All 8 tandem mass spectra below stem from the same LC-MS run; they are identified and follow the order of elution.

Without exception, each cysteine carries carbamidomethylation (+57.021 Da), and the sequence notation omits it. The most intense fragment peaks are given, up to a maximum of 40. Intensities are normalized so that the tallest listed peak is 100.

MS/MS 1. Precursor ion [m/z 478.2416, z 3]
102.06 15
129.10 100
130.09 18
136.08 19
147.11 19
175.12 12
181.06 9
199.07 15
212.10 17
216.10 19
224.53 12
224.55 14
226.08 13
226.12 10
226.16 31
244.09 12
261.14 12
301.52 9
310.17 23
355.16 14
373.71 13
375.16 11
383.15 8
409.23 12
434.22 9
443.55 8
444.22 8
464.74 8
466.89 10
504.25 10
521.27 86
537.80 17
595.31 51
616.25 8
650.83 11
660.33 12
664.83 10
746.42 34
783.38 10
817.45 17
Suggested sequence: NEDKEAPKPNYK [secure, 99%]
Annotated peaks: [(147.11, "y_1"), (310.17, "y_2"), (521.27, "y_4"), (261.14, "y_4 2+"), (746.42, "y_6"), (373.71, "y_6 2+"), (817.45, "y_7"), (409.23, "y_7 2+"), (537.80, "y_9 2+"), (595.31, "y_10 2+"), (244.09, "b_2"), (616.25, "b_5"), (129.10, "y_1-H2O"), (130.09, "y_1-NH3"), (504.25, "y_4-NH3"), (464.74, "y_8-H2O 2+"), (650.83, "y_11-H2O 2+"), (226.08, "b_2-H2O"), (216.10, "a_2"), (212.10, "internal PN"), (226.16, "internal PK"), (375.16, "internal PNY"), (102.06, "E immonium"), (136.08, "Y immonium")]

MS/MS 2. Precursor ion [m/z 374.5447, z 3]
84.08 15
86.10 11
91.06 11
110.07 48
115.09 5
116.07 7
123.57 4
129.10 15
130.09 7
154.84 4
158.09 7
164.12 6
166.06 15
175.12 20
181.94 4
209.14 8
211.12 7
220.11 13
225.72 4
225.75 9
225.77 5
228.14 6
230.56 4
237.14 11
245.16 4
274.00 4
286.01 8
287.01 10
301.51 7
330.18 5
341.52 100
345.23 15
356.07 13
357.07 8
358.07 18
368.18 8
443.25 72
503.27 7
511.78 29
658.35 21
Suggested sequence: VHARPSEGLR [secure, 99%]
Annotated peaks: [(175.12, "y_1"), (345.23, "y_3"), (658.35, "y_6"), (443.25, "y_8 2+"), (511.78, "y_9 2+"), (341.52, "y_9 3+"), (237.14, "b_2"), (158.09, "y_1-NH3"), (209.14, "a_2"), (228.14, "internal AR"), (86.10, "L/I immonium"), (110.07, "H immonium")]

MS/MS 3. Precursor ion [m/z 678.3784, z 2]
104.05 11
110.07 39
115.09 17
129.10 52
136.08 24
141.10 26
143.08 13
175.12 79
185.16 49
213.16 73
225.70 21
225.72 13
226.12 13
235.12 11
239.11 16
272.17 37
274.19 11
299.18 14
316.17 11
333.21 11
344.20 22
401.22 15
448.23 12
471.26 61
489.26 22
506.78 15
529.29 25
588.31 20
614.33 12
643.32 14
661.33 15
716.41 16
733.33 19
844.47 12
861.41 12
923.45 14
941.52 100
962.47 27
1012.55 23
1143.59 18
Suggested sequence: VLMAPGAKGEQVR [secure, 99%]
Annotated peaks: [(175.12, "y_1"), (274.19, "y_2"), (588.31, "y_5"), (716.41, "y_6"), (844.47, "y_8"), (941.52, "y_9"), (471.26, "y_9 2+"), (1012.55, "y_10"), (506.78, "y_10 2+"), (1143.59, "y_11"), (213.16, "b_2"), (344.20, "b_3"), (185.16, "a_2"), (226.12, "internal APG"), (316.17, "internal LMA"), (104.05, "M immonium")]

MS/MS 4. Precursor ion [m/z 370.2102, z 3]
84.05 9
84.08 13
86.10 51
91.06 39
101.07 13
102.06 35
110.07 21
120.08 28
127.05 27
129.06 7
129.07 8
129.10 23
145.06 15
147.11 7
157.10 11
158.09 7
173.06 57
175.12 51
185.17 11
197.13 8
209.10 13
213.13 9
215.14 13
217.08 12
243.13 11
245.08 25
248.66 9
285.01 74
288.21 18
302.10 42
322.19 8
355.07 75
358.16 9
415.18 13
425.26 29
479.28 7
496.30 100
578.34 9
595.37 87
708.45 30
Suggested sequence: VGDELVAHLR [secure, 99%]
Annotated peaks: [(175.12, "y_1"), (288.21, "y_2"), (425.26, "y_3"), (213.13, "y_3 2+"), (496.30, "y_4"), (248.66, "y_4 2+"), (595.37, "y_5"), (708.45, "y_6"), (157.10, "b_2"), (158.09, "y_1-NH3"), (479.28, "y_4-NH3"), (578.34, "y_5-NH3"), (129.10, "a_2"), (145.06, "internal GD-CO"), (173.06, "internal GD"), (209.10, "internal AH"), (215.14, "internal EL-CO"), (217.08, "internal DE-CO"), (243.13, "internal EL"), (245.08, "internal DE"), (302.10, "internal GDE"), (322.19, "internal AHL"), (358.16, "internal DEL"), (415.18, "internal GDEL"), (84.05, "E-H2O immonium"), (86.10, "L/I immonium"), (102.06, "E immonium"), (110.07, "H immonium")]

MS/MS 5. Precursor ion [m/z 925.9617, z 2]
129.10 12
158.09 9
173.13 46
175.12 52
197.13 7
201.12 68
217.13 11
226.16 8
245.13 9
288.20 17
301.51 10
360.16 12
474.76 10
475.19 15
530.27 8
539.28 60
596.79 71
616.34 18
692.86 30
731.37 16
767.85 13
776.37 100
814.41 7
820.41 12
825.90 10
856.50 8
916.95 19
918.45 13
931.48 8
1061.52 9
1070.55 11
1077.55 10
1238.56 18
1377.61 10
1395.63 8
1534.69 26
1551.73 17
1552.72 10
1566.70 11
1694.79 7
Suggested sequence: SLVPFDDETVCASVRR [probable, 90%]
Annotated peaks: [(175.12, "y_1"), (474.76, "y_8 2+"), (1077.55, "y_9"), (539.28, "y_9 2+"), (596.79, "y_10 2+"), (1551.73, "y_13"), (776.37, "y_13 2+"), (825.90, "y_14 2+"), (201.12, "b_2"), (158.09, "y_1-NH3"), (731.37, "y_6-NH3"), (931.48, "y_8-NH3"), (530.27, "y_9-H2O 2+"), (1534.69, "y_13-NH3"), (767.85, "y_13-NH3 2+"), (173.13, "a_2"), (916.95, "precursor-H2O 2+"), (197.13, "internal VP"), (217.13, "internal PF-CO"), (245.13, "internal PF"), (360.16, "internal PFD"), (475.19, "internal PFDD")]

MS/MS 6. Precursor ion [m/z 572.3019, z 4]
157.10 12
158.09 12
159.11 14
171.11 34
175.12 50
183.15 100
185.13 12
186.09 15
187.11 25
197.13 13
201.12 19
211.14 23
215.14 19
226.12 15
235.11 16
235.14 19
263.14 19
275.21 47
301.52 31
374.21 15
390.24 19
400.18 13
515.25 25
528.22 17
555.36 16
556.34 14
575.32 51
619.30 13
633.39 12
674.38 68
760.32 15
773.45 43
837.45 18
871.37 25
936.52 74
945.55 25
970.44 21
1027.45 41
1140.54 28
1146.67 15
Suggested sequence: LGVDVEHDFQPIYVVNADKK [secure, 99%]
Annotated peaks: [(275.21, "y_2"), (390.24, "y_3"), (575.32, "y_5"), (674.38, "y_6"), (773.45, "y_7"), (936.52, "y_8"), (1146.67, "y_10"), (837.45, "y_14 2+"), (171.11, "b_2"), (1140.54, "b_10"), (619.30, "b_11 2+"), (187.11, "y_3-NH3 2+"), (157.10, "internal GV"), (158.09, "internal NA-CO"), (183.15, "internal PI-CO"), (186.09, "internal NA"), (211.14, "internal PI"), (226.12, "internal QP"), (235.14, "internal YV-CO"), (263.14, "internal YV"), (374.21, "internal PIY"), (400.18, "internal VNAD"), (528.22, "internal HDFQ")]

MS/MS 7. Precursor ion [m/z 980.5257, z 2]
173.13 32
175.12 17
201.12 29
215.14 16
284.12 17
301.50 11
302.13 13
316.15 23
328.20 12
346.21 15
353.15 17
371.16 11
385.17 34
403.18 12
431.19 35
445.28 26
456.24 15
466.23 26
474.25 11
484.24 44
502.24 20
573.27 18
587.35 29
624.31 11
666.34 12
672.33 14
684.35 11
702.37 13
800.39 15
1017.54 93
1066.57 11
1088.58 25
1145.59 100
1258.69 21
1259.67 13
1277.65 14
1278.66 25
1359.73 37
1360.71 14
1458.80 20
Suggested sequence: SIDSVVTLGAPFADAAVQAK [secure, 99%]
Annotated peaks: [(346.21, "y_3"), (445.28, "y_4"), (587.35, "y_6"), (1017.54, "y_10"), (1088.58, "y_11"), (1145.59, "y_12"), (1359.73, "y_14"), (1458.80, "y_15"), (201.12, "b_2"), (316.15, "b_3"), (403.18, "b_4"), (502.24, "b_5"), (702.37, "b_7"), (1258.69, "b_13"), (328.20, "y_3-H2O"), (385.17, "b_4-H2O"), (484.24, "b_5-H2O"), (684.35, "b_7-H2O"), (173.13, "a_2"), (474.25, "a_5"), (215.14, "internal TL"), (284.12, "internal DSV-H2O"), (302.13, "internal DSV"), (431.19, "internal PFAD"), (573.27, "internal PFADAA")]

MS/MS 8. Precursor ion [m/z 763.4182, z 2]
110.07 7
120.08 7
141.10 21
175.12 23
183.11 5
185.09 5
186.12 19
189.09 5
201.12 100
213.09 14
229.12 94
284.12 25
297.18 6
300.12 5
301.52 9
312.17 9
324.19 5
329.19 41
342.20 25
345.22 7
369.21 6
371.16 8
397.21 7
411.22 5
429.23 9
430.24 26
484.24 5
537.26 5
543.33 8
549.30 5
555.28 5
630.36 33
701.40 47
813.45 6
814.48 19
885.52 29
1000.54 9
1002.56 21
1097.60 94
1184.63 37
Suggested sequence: DLLSPDALASLTPGR [secure, 99%]
Annotated peaks: [(175.12, "y_1"), (329.19, "y_3"), (430.24, "y_4"), (543.33, "y_5"), (630.36, "y_6"), (701.40, "y_7"), (814.48, "y_8"), (885.52, "y_9"), (1000.54, "y_10"), (1097.60, "y_11"), (549.30, "y_11 2+"), (1184.63, "y_12"), (229.12, "b_2"), (342.20, "b_3"), (429.23, "b_4"), (312.17, "y_3-NH3"), (324.19, "b_3-H2O"), (411.22, "b_4-H2O"), (201.12, "a_2"), (185.09, "internal SP"), (213.09, "internal PD"), (284.12, "internal PDA"), (300.12, "internal SPD"), (369.21, "internal LTPG"), (371.16, "internal SPDA"), (397.21, "internal PDAL"), (555.28, "internal PDALAS")]

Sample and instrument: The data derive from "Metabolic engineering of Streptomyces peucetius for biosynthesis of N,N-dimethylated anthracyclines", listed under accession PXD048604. Taxon: Streptomyces peucetius subsp. caesius. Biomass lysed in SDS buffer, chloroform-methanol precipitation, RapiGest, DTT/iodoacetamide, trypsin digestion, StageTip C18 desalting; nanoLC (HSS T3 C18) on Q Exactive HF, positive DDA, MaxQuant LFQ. The sample was digested using trypsin. Which instrument and fragmentation? Q Exactive HF and HCD.